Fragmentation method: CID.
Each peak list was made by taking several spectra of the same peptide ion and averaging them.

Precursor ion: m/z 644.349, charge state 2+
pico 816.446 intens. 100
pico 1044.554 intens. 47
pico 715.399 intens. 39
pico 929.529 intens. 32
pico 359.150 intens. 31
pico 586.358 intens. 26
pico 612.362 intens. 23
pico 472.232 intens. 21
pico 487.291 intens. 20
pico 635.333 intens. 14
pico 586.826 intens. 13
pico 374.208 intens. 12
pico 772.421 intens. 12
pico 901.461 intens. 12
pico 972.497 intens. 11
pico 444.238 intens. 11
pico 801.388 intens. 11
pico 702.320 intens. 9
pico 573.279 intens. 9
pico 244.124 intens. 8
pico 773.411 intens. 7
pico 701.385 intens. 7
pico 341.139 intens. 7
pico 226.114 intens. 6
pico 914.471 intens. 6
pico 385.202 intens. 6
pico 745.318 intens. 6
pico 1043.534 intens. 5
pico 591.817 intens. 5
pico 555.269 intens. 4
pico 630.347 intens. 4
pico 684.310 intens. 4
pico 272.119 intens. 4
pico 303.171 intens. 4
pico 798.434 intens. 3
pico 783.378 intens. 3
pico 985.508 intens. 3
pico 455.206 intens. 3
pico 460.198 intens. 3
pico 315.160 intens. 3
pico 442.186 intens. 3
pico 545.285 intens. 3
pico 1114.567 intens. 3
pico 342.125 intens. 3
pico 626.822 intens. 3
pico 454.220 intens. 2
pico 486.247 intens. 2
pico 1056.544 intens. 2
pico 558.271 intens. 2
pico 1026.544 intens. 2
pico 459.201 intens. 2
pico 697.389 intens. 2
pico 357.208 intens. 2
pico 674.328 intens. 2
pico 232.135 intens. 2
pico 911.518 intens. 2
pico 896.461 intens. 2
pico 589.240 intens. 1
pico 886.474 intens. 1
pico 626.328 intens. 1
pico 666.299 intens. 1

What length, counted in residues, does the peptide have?
The peptide has 12 residues.

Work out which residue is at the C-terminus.
Arginine, R.

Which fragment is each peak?
232.135 y2
303.171 y3
374.208 y4
487.291 y5
586.358 y6
715.399 y7
816.446 y8
929.529 y9
1044.554 y10
586.826 y11^2
244.124 b2
359.150 b3
472.232 b4
573.279 b5
702.320 b6
801.388 b7
914.471 b8
985.508 b9
1056.544 b10
697.389 y7-H2O
798.434 y8-H2O
911.518 y9-H2O
1026.544 y10-H2O
226.114 b2-H2O
341.139 b3-H2O
342.125 b3-NH3
454.220 b4-H2O
455.206 b4-NH3
555.269 b5-H2O
684.310 b6-H2O
783.378 b7-H2O
896.461 b8-H2O
444.238 a4
545.285 a5
674.328 a6
886.474 a8
635.333 precursor-H2O^2
357.208 int KDI
459.201 int DITE

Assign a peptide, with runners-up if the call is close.
DKDITEVIAAGR - 99%

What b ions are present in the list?
b2, b3, b4, b5, b6, b7, b8, b9 and b10.